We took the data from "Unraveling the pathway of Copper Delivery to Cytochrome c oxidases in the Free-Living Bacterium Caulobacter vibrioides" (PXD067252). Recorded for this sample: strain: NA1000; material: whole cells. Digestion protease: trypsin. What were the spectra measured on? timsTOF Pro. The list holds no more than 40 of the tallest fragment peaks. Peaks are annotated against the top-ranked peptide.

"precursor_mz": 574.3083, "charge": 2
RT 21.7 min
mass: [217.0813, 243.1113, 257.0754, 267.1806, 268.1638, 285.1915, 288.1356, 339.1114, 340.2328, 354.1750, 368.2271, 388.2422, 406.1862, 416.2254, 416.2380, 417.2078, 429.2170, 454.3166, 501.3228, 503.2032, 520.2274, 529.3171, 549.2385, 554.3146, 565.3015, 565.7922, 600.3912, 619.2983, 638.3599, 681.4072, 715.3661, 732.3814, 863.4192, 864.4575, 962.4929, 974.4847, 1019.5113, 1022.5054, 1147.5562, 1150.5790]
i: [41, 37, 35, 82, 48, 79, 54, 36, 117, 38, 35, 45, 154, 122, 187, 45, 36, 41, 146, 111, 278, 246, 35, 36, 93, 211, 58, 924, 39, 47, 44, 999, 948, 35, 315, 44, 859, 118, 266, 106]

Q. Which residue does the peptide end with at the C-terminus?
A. The residue is arginine (R).

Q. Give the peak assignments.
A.
  406.1862 y3 +C[Carbamidomethyl]AR
  520.2274 y4 +N
  619.2983 y5 +V
  732.3814 y6 +I
  863.4192 y7 +M
  962.4929 y8 +V
  1019.5113 y9 +G
  285.1915 b3 +KGV
  529.3171 b5 +MI
  503.2032 y4-NH3
  267.1806 b3-H2O
  268.1638 b3-NH3
  501.3228 a5
  565.3015 p-H2O^2+
  565.7922 p-NH3^2+
  288.1356 int. GVM

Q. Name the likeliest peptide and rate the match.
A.
1) KGVMIVNC[Carbamidomethyl]AR | 99%

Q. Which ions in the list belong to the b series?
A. b3 and b5.